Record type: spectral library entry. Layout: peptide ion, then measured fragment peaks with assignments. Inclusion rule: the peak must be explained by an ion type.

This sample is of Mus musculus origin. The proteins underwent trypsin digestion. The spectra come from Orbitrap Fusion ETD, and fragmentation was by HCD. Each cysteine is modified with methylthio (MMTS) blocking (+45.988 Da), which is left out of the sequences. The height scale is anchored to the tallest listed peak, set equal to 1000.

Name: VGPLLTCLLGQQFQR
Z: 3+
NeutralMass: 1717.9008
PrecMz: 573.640
mzs: [120.080, 129.102, 175.119, 284.197, 303.178, 450.249, 578.306, 706.360, 712.351, 746.364, 763.387, 876.473, 956.522]
intensities: [145, 109, 196, 85, 107, 207, 252, 137, 98, 234, 1000, 258, 72]
ion: ["imm. F", "a2", "y1", "int. LLG", "y2", "y3", "y4", "y5", "b7-H2O", "y6-NH3", "y6", "y7", "b9"]
Posterior probability: 0.99